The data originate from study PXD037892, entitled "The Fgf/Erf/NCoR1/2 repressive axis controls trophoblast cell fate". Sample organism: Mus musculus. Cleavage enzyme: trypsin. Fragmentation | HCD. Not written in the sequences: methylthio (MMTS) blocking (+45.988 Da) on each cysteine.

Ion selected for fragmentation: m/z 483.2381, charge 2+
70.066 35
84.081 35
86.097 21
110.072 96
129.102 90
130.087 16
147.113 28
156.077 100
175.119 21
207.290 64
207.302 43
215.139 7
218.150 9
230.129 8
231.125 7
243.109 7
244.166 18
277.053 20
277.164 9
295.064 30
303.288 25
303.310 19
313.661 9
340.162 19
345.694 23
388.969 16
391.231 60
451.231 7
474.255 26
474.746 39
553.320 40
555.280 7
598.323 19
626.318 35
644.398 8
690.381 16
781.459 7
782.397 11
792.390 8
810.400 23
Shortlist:
  RHFNAPSH, probability 0.95
Modified residues: none
Chemical formula: C42H60N16O11
Monoisotopic mass: 964.4627 Da
Intensity explained: 33%
Bonds covered: 4 of 7
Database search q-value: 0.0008
Precursor neutral mass: 964.462 Da
Annotation: imm(P) 70.066 | imm(H) 110.072 | y1 156.077 | y2 243.109 | b5^2 313.661 | y3 340.162 | b4 555.280 | a5 598.323 | b5 626.318 | b7-18 792.390 | b7 810.400